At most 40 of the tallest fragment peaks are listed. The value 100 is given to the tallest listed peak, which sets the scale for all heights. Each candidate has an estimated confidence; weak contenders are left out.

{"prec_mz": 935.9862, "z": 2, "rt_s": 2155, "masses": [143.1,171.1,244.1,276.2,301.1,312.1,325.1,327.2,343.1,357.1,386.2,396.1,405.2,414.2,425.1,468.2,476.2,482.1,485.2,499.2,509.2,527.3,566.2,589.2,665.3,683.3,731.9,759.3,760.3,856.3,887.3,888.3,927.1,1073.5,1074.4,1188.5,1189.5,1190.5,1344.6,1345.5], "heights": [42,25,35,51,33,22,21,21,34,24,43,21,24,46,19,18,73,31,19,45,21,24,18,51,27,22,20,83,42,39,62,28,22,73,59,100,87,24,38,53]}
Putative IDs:
1) GIGDALGVDWQGLIAETR (0.99)
Modifications: none; Calculated mass: 1869.9585 Da; Mass error: -0.3 ppm; Bonds covered: 12 of 17; Organism: Drosophila melanogaster; Order not fixed by the main ion series: G1-I2, G3-D4, G7-V8, G12-L13, T17-R18
Peaks accounted for: a2+ 143.1; b2+ 171.1; y2+ 276.2; b4-H2O+ 325.1; b4+ 343.1; a5+ 386.2; b5-H2O+ 396.1; y3+ 405.2; b5+ 414.2; y4+ 476.2; a6+ 499.2; b6-H2O+ 509.2; b6+ 527.3; b7-H2O+ 566.2; y5+ 589.2; b8-H2O+ 665.3; b8+ 683.3; y7+ 759.3; y7+ M+1 760.3; y8+ 887.3; y8+ M+1 888.3; parent-H2O++ 927.1; y9+ 1073.5; y9+ M+1 1074.4; y10+ 1188.5; y10+ M+1 1189.5; y12+ 1344.6

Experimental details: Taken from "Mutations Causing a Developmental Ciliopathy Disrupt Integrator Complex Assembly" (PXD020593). The study covers Drosophila melanogaster and Homo sapiens. The study identifies INTS13 germline variants in families with an oral-facial-digital ciliopathy and tests how they affect Integrator complex assembly. These runs are affinity pull-downs from nuclear extracts of S2 cells expressing tagged wild-type INTS13, the two patient-derived INTS13 variants, or INTS15, compared with control pull-downs, to identify co-purifying Integrator subunits. The sample was digested using trypsin. Instrument: Orbitrap Fusion. Expect fragment mass errors of up to 0.5 m/z.